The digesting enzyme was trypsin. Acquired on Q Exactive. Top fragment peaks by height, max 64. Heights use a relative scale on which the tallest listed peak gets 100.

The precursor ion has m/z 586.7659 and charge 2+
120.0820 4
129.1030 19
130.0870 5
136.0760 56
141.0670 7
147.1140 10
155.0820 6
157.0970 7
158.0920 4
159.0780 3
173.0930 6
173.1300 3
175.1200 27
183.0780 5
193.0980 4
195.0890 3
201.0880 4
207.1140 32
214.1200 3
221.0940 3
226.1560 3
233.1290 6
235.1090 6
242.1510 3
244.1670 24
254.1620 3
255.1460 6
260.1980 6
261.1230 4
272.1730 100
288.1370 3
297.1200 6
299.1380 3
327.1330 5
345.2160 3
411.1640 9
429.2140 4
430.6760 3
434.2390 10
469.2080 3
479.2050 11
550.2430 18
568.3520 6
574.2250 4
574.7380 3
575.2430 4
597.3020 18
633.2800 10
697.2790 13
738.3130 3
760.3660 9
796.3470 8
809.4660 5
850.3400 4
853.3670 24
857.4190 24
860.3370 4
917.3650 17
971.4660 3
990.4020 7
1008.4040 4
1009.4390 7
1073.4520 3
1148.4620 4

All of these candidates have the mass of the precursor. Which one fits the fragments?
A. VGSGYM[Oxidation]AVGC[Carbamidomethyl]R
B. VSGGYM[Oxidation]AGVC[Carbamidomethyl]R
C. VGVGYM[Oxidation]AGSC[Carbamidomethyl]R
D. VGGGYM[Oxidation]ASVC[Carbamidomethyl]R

Best fit: C

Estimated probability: 0.99
Ions assigned:
y1: 175.1200
y4: 479.2050
y5: 550.2430
y6: 697.2790
y7: 860.3370
y7++: 430.6760
y8: 917.3650
y10: 1073.4520
b2: 157.0970
y1-NH3: 158.0920
y6-CH4SO: 633.2800
y7-CH4SO: 796.3470
y8-CH4SO: 853.3670
a2: 129.1030
int GVG: 214.1200
immonium Y: 136.0760